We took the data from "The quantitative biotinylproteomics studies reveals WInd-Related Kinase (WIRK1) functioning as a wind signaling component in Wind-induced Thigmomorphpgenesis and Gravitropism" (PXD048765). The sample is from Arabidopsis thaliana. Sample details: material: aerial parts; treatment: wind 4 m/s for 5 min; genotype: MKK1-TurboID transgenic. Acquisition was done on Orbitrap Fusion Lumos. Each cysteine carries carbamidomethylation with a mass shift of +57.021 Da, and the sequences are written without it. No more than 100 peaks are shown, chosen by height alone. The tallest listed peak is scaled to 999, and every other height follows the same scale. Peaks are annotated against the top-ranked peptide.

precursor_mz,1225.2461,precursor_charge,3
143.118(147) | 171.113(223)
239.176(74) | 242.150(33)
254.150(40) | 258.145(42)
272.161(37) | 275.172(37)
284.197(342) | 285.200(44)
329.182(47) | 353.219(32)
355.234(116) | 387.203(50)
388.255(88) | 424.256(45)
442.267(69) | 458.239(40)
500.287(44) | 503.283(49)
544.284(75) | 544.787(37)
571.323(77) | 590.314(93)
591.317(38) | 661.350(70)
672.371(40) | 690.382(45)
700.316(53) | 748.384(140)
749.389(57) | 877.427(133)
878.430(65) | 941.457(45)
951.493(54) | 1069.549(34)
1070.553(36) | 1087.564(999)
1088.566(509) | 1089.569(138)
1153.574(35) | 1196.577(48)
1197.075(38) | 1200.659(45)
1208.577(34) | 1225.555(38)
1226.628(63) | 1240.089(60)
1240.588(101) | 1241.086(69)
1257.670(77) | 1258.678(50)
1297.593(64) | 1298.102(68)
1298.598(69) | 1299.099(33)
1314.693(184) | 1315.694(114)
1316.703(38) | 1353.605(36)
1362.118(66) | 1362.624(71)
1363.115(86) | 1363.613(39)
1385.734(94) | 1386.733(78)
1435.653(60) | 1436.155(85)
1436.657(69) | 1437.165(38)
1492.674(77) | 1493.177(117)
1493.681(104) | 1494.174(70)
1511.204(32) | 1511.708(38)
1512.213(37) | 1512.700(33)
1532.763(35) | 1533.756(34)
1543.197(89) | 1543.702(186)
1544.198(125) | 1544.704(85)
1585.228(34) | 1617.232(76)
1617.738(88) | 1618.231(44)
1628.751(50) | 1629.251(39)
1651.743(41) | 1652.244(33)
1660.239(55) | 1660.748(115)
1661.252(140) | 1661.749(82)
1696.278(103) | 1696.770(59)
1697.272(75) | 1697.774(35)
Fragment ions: a2+ = 143.118, b2+ = 171.113, LQ internal = 242.150, IAS-H2O internal = 254.150, y2-NH3+ = 258.145, IAS internal = 272.161, y2+ = 275.172, b3+ = 284.197, b3+ isotope = 285.200, b4+ = 355.234, y3+ = 388.255, b5-H2O+ = 424.256, b5+ = 442.267, SNQK internal = 458.239, y4+ = 503.283, y10++ = 544.284, y10++ isotope = 544.787, b6-H2O+ = 571.323, y5+ = 590.314, y5+ isotope = 591.317, y6+ = 661.350, b7-H2O+ = 672.371, b7+ = 690.382, y7+ = 748.384, y7+ isotope = 749.389, y8+ = 877.427, y8+ isotope = 878.430, b9+ = 951.493, y10-H2O+ = 1069.549, y10-H2O+ isotope = 1070.553, y10+ = 1087.564, y10+ isotope = 1088.566, y10+ 2nd isotope = 1089.569, y23++ = 1196.577, y23++ isotope = 1197.075, y24++ = 1240.089, y24++ isotope = 1240.588, y24++ 2nd isotope = 1241.086, y12+ = 1257.670, y12+ isotope = 1258.678, y25++ = 1297.593, y25++ isotope = 1298.102, y25++ 2nd isotope = 1298.598, y25++ 3rd isotope = 1299.099, y13+ = 1314.693, y13+ isotope = 1315.694, y13+ 2nd isotope = 1316.703, y26-NH3++ = 1353.605, y26++ = 1362.118, y26++ isotope = 1362.624, y26++ 2nd isotope = 1363.115, y26++ 3rd isotope = 1363.613, y14+ = 1385.734, y14+ isotope = 1386.733, y27++ = 1435.653, y27++ isotope = 1436.155, y27++ 2nd isotope = 1436.657, y27++ 3rd isotope = 1437.165, y28++ = 1492.674, y28++ isotope = 1493.177, y28++ 2nd isotope = 1493.681, y28++ 3rd isotope = 1494.174, y29-CH4SO++ = 1511.204, y29-CH4SO++ isotope = 1511.708, y29-CH4SO++ 2nd isotope = 1512.213, y29-CH4SO++ 3rd isotope = 1512.700, y15+ = 1532.763, y15+ isotope = 1533.756, y29++ = 1543.197, y29++ isotope = 1543.702, y29++ 2nd isotope = 1544.198, y29++ 3rd isotope = 1544.704, y31-NH3++ = 1651.743, y31-NH3++ isotope = 1652.244, y31++ = 1660.239, y31++ isotope = 1660.748, y31++ 2nd isotope = 1661.252, y31++ 3rd isotope = 1661.749
Best match: AVIASFTNFEDSSSNQKDEAM[Oxidation]AGGLPIESASDLQK
ID confidence: 99%
Competing matches: none in contention
Mods: oxidation on M21
Precursor mass error: +1.7 ppm
Bond coverage: 23 of 34
Observed mass: 3672.716 Da